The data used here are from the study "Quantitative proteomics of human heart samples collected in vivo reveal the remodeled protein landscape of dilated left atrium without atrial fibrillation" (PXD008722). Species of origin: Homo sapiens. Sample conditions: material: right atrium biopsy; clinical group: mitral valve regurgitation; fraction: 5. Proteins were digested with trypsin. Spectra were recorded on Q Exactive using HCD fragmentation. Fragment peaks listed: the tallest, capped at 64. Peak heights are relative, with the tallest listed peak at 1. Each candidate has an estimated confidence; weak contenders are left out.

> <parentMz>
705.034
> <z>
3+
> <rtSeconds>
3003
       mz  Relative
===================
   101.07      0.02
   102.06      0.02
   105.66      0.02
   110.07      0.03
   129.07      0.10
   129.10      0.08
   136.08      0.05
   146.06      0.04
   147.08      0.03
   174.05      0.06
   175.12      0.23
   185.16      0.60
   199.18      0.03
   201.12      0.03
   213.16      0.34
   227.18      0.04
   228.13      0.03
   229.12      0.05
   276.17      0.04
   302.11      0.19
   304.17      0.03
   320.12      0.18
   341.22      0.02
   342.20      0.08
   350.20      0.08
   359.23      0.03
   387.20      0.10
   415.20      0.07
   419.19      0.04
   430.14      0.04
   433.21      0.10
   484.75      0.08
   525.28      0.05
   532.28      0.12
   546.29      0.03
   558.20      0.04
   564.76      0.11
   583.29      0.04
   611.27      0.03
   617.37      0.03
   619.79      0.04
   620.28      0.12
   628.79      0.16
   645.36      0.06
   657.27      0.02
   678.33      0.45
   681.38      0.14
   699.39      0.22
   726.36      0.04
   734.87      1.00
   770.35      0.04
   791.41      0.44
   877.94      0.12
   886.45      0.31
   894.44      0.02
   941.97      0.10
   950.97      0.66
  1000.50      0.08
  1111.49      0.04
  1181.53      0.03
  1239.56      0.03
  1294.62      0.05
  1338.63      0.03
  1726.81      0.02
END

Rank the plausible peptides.
LVEW(kyn)IIVQC(cam)GPDVGRPDR, 90%

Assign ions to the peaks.
- 734.87: y(13)(2+)
- 950.97: y(16)(2+)
- 185.16: a(2)
- 678.33: y(12)(2+)
- 791.41: y(14)(2+)
- 213.16: b(2)
- 886.45: y(15)(2+)
- 175.12: y(1)
- 699.39: y(6)
- 302.11: int EW(kyn)-H2O
- 320.12: int EW(kyn)
- 628.79: y(11)(2+)
- 681.38: y(6)-H2O
- 620.28: y(11)-NH3(2+)
- 532.28: b(4)
- 877.94: y(15)-NH3(2+)
- 564.76: y(10)(2+)
- 387.20: y(3)
- 941.97: y(16)-H2O(2+)
- 433.21: int EW(kyn)I
- 1000.50: y(17)(2+)
- 350.20: y(6)(2+)
- 342.20: b(3)
- 484.75: y(9)(2+)
- 415.20: int EW(kyn)I-H2O
- 645.36: b(5)
- 229.12: int VE
- 525.28: int PDVGR
- 276.17: int W(kyn)I-CO
- 1111.49: y(10)-NH3
- 227.18: int II
- 430.14: int C(cam)GPD
- 419.19: int VEW(kyn)
- 583.29: y(5)-NH3
- 619.79: y(11)-H2O(2+)
- 726.36: y(13)-NH3(2+)
- 1239.56: y(11)-NH3
- 546.29: int EW(kyn)II
- 304.17: int W(kyn)I
- 617.37: a(5)
- 199.18: int II-CO
- 1338.63: y(12)-NH3
- 228.13: int VQ
- 201.12: int VE-CO
- 341.22: int IVQ
- 101.07: immonium Q
- 102.06: immonium E
- 894.44: y(8)-NH3

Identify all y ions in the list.
y1, y3, y6, y9, y10, y11, y12, y13, y14, y15, y16 and y17.

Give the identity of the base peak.
For m/z 734.87, the assignment is y(13)(2+): the last 13 residues (IVQCGPDVGRPDR), charge 2+.

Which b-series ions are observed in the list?
b2, b3, b4 and b5.